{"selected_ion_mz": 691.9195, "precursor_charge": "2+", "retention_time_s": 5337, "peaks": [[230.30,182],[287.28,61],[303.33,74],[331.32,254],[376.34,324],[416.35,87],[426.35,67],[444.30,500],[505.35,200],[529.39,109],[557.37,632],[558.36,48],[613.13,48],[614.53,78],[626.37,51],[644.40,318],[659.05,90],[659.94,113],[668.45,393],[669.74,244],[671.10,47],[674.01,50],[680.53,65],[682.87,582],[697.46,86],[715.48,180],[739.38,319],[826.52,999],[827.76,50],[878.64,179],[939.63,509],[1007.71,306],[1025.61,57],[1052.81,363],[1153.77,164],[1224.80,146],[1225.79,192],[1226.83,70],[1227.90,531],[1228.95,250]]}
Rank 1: (tmt)-TLISAYEK(tmt)
Probability correct: 99%
Not ruled out: n/a
PTMs: a TMT 6/10/11-plex tag on the N-terminus and a TMT 6/10/11-plex tag on K8
Formula: C58[13C]8H109N11[15N]2O18
Calculated mass: 1381.8223 Da
Precursor error: +1.6 ppm
Backbone bonds with an ion: 7 of 7
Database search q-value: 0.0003
Taxon: Paratrimastix pyriformis
Measured neutral mass: 1381.824 Da
Stretches of unproven order: none
Peak identities: a1 (303.33), b1 (331.32), y1 (376.34), a2 (416.35), b2-H2O (426.35), b2 (444.30), y2 (505.35), a3 (529.39), b3 (557.37), b3+i (558.36), b4-H2O (626.37), b4 (644.40), y3 (668.45), p-H2O²⁺ (682.87), b5-H2O (697.46), b5 (715.48), y4 (739.38), y5 (826.52), b6 (878.64), y6 (939.63), b7 (1007.71), y7 (1052.81)

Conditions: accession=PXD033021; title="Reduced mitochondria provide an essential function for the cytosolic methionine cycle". Biological source: Paratrimastix pyriformis. The digest was prepared with trypsin. Acquired on Orbitrap Fusion with CID. Low-resolution MS/MS; allow 0.5 m/z on fragment masses.